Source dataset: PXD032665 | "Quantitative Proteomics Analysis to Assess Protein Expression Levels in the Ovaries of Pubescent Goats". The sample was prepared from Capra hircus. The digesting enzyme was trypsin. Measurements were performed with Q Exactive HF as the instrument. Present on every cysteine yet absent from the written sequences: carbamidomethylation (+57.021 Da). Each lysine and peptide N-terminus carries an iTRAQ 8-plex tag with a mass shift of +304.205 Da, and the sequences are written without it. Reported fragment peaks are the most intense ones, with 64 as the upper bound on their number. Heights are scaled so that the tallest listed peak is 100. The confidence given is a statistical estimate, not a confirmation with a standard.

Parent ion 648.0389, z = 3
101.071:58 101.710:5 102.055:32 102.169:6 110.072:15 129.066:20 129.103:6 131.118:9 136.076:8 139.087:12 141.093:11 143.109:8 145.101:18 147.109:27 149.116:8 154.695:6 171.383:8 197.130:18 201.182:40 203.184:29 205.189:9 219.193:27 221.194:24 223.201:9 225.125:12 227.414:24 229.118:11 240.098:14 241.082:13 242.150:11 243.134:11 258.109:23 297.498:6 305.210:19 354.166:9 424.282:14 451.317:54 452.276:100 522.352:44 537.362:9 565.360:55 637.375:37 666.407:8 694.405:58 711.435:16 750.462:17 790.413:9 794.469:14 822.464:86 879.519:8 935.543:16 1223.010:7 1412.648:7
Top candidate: FLEQLQELDAK [99%]
Modifications: only the fixed ones
Formula: C74[13C]14H144N20[15N]2O26
Calculated mass: 1941.1033 Da
Precursor mass error: -4.3 ppm
Matched intensity: 62%
Backbone bonds with an ion: 10 of 10
Neutral mass: 1941.095 Da
Labelled peaks:
101.071 58 immonium Q
101.710 5 ?
102.055 32 immonium E
102.169 6 ?
110.072 15 ?
129.066 20 ?
129.103 6 ?
131.118 9 ?
136.076 8 ?
139.087 12 ?
141.093 11 ?
143.109 8 ?
145.101 18 ?
147.109 27 ?
149.116 8 ?
154.695 6 ?
171.383 8 ?
197.130 18 ?
201.182 40 ?
203.184 29 ?
205.189 9 ?
219.193 27 ?
221.194 24 ?
223.201 9 ?
225.125 12 ?
227.414 24 ?
229.118 11 internal LD
240.098 14 internal EQ-H2O
241.082 13 ?
242.150 11 internal QL
243.134 11 internal LE
258.109 23 internal EQ
297.498 6 ?
305.210 19 whole tag
354.166 9 ?
424.282 14 a1
451.317 54 y1
452.276 100 b1
522.352 44 y2
537.362 9 a2
565.360 55 b2
637.375 37 y3
666.407 8 a3
694.405 58 b3
711.435 16 ?
750.462 17 y4
790.413 9 ?
794.469 14 a4
822.464 86 b4
879.519 8 y5
935.543 16 b5
1223.010 7 ?
1412.648 7 ?